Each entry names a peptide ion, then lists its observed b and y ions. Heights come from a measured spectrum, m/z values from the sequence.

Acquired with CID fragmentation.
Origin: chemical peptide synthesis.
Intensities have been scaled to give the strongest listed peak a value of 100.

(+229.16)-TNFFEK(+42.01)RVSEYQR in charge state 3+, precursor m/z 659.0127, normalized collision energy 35
303.178 2 y2
331.218 3 b1
445.261 8 b2
466.241 31 y3
469.246 3 y7++
519.777 2 b6++
554.299 100 y8++
592.329 20 b3
595.283 7 y4
597.827 13 b7++
618.820 1 y9++
647.361 5 b8++
682.315 27 y5
690.877 10 b9++
692.354 5 y10++
739.398 17 b4
755.399 87 b10++
765.889 7 y11++
781.384 24 y6
822.910 22 y12++
836.930 31 b11++
868.440 66 b5
900.960 61 b12++
1038.546 4 b6

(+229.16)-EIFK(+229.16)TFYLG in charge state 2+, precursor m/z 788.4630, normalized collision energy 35
359.213 10 b1
472.297 6 b2
488.815 12 b4++
539.339 10 b5++
600.303 2 y5
612.873 50 b6++
619.365 6 b3
694.405 100 b7++
750.947 85 b8++
957.561 3 y6
976.623 2 b4
1077.671 2 b5
1104.629 10 y7
1217.713 7 y8
1224.739 2 b6

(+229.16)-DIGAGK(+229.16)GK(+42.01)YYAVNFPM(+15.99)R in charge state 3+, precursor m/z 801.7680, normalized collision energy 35
345.197 32 b1
419.207 5 y3
425.716 1 y7++
458.281 15 b2
500.813 28 b6++
507.247 1 y8++
515.303 9 b3
529.324 9 b7++
566.276 5 y4
586.340 10 b4
614.377 54 b8++
643.361 8 b5
673.832 4 y10++
680.318 11 y5
695.908 59 b9++
702.342 3 y11++
777.440 38 b10++
812.959 56 b11++
850.424 9 y7
862.493 63 b12++
880.971 2 y12++
909.482 11 y13++
919.514 100 b13++
945.001 5 y14++
973.511 23 y15++
993.048 86 b14++
1000.619 4 b6
1013.487 14 y8
1030.053 42 y16++
1041.575 5 b15++
1057.641 3 b7
1115.093 15 b16++
1176.551 10 y9
1227.746 3 b8
1346.656 2 y10
1390.809 2 b9
1403.678 4 y11
1553.873 2 b10
1723.978 1 b12
1838.021 1 b13

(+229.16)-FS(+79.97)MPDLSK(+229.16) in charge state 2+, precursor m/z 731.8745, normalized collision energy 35
376.276 28 y1
377.239 20 b1
460.260 1 y6++
463.308 8 y2
543.759 5 y7++
544.237 12 b2
576.392 61 y3
675.277 44 b3
691.419 100 y4
788.472 81 y5
887.357 25 b5
919.512 53 y6
1000.441 4 b6
1086.510 6 y7
1087.473 5 b7

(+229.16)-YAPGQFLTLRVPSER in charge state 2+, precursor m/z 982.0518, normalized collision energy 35
393.234 31 b1
464.271 43 b2
488.246 19 y4
561.323 1 b3
587.315 15 y5
618.345 8 b4
673.383 2 y11++
688.898 11 b10++
701.894 1 y12++
738.432 12 b11++
743.416 3 y6
746.403 14 b5
750.420 34 y13++
785.939 16 y14++
786.959 5 b12++
830.475 9 b13++
856.500 2 y7
893.472 9 b6
894.996 100 b14++
957.548 8 y8
1006.556 10 b7
1070.632 4 y9
1107.604 8 b8
1217.700 5 y10
1220.688 7 b9
1345.759 3 y11
1376.789 13 b10
1402.780 1 y12
1475.857 11 b11
1499.833 12 y13
1570.870 4 y14
1659.942 2 b13
1788.985 34 b14

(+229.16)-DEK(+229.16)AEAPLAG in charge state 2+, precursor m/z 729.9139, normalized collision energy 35
345.197 6 b1
357.213 7 y4
428.250 2 y5
474.240 4 b2
516.292 45 b5++
551.811 59 b6++
600.337 35 b7++
656.879 100 b8++
692.398 89 b9++
831.498 2 b3
902.535 3 b4
985.588 4 y8
1031.577 14 b5
1102.615 27 b6
1114.631 5 y9

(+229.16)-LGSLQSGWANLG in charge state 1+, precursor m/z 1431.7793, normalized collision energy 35
400.276 1 b2
487.308 9 b3
600.392 13 b4
617.304 6 y6
728.450 45 b5
815.482 26 b6
832.395 1 y8
872.504 36 b7
1058.583 73 b8
1089.532 1 y11
1129.620 66 b9
1243.663 100 b10
1356.747 86 b11

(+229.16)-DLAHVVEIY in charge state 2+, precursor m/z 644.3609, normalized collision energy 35
295.165 1 y2
333.692 8 b4++
383.226 13 b5++
432.761 11 b6++
497.282 100 b7++
529.318 3 b3
553.824 43 b8++
666.377 5 b4
765.446 8 b5
864.514 8 b6
993.557 2 b7

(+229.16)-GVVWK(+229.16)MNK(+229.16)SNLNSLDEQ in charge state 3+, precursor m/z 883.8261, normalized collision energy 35
386.260 29 b2
485.328 14 b3
514.836 14 b5++
580.357 29 b6++
637.378 14 b7++
811.406 14 y12++
816.007 57 b8++
859.523 29 b9++
916.545 86 b10++
973.087 71 b11++
990.035 29 y13++
1030.108 100 b12++
1073.624 71 b13++
1083.075 29 y14++
1130.166 43 b14++
1132.609 29 y15++
1187.680 100 b15++
1252.201 71 b16++

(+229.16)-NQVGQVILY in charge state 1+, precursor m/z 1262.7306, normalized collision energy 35
472.272 12 b2
571.340 23 b3
628.362 12 b4
756.420 70 b5
855.489 94 b6
968.573 100 b7
1081.657 94 b8

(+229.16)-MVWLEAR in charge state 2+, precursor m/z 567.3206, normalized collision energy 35
175.119 7 y1
246.156 61 y2
361.211 17 b1
375.199 1 y3
460.279 20 b2
488.283 4 y4
646.358 26 b3
674.362 15 y5
759.443 29 b4
773.430 21 y6
888.485 100 b5
959.522 15 b6

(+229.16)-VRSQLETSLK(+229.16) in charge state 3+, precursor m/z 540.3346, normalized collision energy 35
243.174 9 b2++
286.690 5 b3++
329.239 5 b1
350.719 12 b4++
376.276 80 y1
403.745 4 y5++
407.261 9 b5++
460.287 2 y6++
471.782 100 b6++
485.340 4 b2
489.360 48 y2
522.306 25 b7++
524.316 16 y7++
565.822 36 b8++
572.372 7 b3
576.392 52 y3
622.364 16 b9++
645.883 7 y9++
677.440 71 y4
700.430 7 b4
806.482 18 y5
813.514 4 b5
919.566 5 y6
942.557 9 b6
1043.605 2 b7
1047.625 2 y7
1130.637 2 b8
1134.657 2 y8
1243.721 4 b9